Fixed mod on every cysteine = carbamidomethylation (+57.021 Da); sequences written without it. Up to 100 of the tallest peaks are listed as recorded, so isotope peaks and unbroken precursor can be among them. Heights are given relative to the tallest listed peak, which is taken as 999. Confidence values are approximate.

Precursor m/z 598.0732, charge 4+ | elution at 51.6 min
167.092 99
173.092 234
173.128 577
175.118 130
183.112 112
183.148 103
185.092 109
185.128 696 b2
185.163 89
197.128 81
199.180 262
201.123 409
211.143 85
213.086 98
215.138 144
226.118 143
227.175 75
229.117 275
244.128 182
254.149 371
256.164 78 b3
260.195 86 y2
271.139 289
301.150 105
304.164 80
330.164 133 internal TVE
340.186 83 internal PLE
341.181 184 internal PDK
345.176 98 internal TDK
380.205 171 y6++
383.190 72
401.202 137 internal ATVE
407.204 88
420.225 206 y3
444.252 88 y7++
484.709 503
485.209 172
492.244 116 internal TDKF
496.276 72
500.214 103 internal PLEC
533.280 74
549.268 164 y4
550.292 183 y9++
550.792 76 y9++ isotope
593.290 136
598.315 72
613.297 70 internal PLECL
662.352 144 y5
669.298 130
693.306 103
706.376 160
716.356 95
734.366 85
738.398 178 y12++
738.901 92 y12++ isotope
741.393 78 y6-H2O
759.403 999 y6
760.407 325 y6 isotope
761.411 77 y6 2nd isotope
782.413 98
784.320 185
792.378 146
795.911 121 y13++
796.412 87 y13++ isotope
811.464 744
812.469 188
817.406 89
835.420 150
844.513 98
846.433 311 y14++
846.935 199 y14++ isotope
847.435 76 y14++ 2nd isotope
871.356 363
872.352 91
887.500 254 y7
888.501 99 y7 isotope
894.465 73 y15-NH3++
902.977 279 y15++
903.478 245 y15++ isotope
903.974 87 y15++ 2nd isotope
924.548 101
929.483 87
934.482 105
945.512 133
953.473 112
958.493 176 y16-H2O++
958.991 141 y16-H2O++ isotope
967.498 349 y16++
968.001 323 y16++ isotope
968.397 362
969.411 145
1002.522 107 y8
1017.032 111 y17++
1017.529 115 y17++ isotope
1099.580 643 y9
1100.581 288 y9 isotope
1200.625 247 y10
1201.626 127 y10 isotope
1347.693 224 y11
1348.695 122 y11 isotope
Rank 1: AIATVELTDKFTPDKPLECLK (99%)
Modifications: only the fixed ones | Chemical formula: C107H177N25O34S | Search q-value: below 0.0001 | Organism: Phaeodactylum tricornutum | Neutral mass: 2388.264 Da | Stretches of unproven order: A1-I2, L20-K21

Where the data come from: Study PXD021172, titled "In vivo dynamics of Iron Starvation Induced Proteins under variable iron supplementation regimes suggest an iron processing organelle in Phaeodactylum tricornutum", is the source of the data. The sample is from Phaeodactylum tricornutum. The sample: material: cells. Protease: trypsin. Which instrument? Q Exactive Plus.